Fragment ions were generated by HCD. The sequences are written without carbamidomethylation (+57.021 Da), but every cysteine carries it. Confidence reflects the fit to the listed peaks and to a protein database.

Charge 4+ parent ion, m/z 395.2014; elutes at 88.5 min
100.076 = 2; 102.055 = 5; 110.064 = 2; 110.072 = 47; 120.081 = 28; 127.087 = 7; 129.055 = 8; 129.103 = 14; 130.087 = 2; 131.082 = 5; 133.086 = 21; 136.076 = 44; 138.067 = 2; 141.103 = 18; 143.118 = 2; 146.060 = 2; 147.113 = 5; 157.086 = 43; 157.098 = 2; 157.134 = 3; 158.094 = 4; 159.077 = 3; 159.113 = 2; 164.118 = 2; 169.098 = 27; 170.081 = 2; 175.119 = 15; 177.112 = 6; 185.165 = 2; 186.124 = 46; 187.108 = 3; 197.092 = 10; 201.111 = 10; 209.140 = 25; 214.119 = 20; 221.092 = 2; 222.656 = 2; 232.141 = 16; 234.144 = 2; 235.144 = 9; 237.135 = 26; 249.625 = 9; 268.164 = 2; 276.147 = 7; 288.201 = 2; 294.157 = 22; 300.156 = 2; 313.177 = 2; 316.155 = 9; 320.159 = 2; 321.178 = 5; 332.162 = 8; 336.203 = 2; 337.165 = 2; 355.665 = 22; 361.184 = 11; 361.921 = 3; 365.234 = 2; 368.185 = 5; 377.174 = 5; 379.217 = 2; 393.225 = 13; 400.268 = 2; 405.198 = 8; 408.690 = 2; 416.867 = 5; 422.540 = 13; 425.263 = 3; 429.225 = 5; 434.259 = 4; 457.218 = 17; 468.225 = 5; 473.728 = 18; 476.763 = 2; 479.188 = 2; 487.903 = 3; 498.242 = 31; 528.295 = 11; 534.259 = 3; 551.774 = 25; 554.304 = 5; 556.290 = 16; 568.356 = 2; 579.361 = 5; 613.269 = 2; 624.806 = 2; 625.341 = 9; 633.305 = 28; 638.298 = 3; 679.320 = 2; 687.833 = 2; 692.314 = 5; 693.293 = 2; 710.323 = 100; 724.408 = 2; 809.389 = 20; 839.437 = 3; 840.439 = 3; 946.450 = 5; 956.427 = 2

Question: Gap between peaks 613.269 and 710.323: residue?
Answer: Gap: 97.054 | Match: proline (P) | Residue mass: 97.053

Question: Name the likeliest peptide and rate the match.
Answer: VNVYGVHVPDHEGR
Conf.: very strong

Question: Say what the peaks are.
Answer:
Imm-E	102.055
Imm-H	110.072
internal GV-CO	129.103
Imm-Y	136.076
internal GV	157.098
y1-NH3	158.094
y1	175.119
a2	186.124
b2-NH3	197.092
internal VH-CO	209.140
b2	214.119
internal YG	221.092
y2	232.141
internal VH	237.135
y4++	249.625
internal GVH	294.157
y8+++	316.155
internal VYG	320.159
internal VHV	336.203
y6++	355.665
y3	361.184
y10+++	368.185
internal GVHV	393.225
y7++	405.198
y11+++	422.540
internal YGVH	457.218
y8++	473.728
internal PDHE	479.188
y4	498.242
y10++	551.774
y5	613.269
y11++	633.305
y6-H2O	692.314
y6-NH3	693.293
y6	710.323
y7	809.389
y8	946.450

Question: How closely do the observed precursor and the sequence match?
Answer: The error is +1.2 ppm relative to the theoretical m/z of 395.2009.

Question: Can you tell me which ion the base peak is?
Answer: The signal at m/z 710.323 is annotated y6: the last 6 residues (PDHEGR), charge 1+.